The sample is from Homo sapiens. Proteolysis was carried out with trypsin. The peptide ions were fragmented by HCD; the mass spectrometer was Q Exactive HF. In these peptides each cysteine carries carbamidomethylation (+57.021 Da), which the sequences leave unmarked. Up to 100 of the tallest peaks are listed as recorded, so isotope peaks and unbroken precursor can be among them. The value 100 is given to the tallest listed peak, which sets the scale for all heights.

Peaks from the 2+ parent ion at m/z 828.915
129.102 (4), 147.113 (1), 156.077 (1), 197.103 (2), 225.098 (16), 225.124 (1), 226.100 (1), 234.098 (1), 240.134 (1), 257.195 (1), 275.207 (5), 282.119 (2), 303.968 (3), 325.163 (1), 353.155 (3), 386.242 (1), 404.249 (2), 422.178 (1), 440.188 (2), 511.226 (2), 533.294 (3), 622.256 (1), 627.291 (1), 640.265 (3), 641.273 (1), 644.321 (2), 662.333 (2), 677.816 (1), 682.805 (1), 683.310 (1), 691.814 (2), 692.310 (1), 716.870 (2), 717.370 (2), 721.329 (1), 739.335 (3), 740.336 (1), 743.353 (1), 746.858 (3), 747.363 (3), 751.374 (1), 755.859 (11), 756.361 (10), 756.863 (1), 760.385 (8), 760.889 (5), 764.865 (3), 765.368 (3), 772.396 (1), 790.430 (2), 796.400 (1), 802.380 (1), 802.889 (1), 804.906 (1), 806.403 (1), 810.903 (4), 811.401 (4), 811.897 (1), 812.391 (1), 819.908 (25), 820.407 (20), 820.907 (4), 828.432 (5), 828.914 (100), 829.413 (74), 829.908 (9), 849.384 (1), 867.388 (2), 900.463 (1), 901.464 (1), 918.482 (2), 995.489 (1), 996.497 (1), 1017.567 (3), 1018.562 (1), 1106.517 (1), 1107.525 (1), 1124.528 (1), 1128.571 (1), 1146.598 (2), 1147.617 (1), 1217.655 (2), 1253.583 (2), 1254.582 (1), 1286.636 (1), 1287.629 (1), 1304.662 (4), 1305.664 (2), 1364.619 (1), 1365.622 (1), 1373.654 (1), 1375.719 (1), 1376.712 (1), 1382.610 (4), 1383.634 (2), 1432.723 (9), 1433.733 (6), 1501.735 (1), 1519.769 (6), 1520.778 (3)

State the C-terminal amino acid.
The residue is lysine (K).

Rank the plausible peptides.
1) HSGASAEVQKEEEKK - near certain, 99%

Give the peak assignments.
- 129.102: y1-18
- 147.113: y1
- 197.103: a2
- 225.098: b2
- 226.100: b2 isotope
- 257.195: y2-18
- 275.207: y2
- 282.119: b3
- 325.163: a4
- 353.155: b4
- 386.242: y3-18
- 404.249: y3
- 422.178: b5-18
- 440.188: b5
- 511.226: b6
- 533.294: y4
- 622.256: b7-18
- 627.291: b12(2+)
- 640.265: b7
- 641.273: b7 isotope
- 644.321: y5-18
- 662.333: y5
- 682.805: b13-18(2+)
- 683.310: b13-18(2+) isotope
- 691.814: b13(2+)
- 692.310: b13(2+) isotope
- 716.870: y13(2+)
- 717.370: y13(2+) isotope
- 721.329: b8-18
- 739.335: b8
- 740.336: b8 isotope
- 746.858: b14-18(2+)
- 747.363: b14-18(2+) isotope
- 751.374: y14-18(2+)
- 755.859: b14(2+)
- 756.361: b14(2+) isotope
- 756.863: b14(2+) 2nd isotope
- 760.385: y14(2+)
- 760.889: y14(2+) isotope
- 790.430: y6
- 819.908: precursor-18(2+)
- 820.407: precursor-18(2+) isotope
- 820.907: precursor-18(2+) 2nd isotope
- 828.914: precursor(2+)
- 829.413: precursor(2+) isotope
- 829.908: precursor(2+) 2nd isotope
- 849.384: b9-18
- 867.388: b9
- 900.463: y7-18
- 901.464: y7-17
- 918.482: y7
- 995.489: b10
- 996.497: b10 isotope
- 1017.567: y8
- 1018.562: y8 isotope
- 1106.517: b11-18
- 1107.525: b11-18 isotope
- 1124.528: b11
- 1128.571: y9-18
- 1146.598: y9
- 1217.655: y10
- 1253.583: b12
- 1254.582: b12 isotope
- 1286.636: y11-18
- 1287.629: y11-18 isotope
- 1304.662: y11
- 1305.664: y11 isotope
- 1364.619: b13-18
- 1365.622: b13-18 isotope
- 1375.719: y12
- 1376.712: y12 isotope
- 1382.610: b13
- 1432.723: y13
- 1433.733: y13 isotope
- 1501.735: y14-18
- 1519.769: y14
- 1520.778: y14 isotope

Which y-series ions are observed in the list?
y1, y2, y3, y4, y5, y6, y7, y8, y9, y10, y11, y12, y13 and y14.

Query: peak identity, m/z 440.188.
The annotation at m/z 440.188 is b5, which stands for the first 5 residues (HSGAS), charge 1+.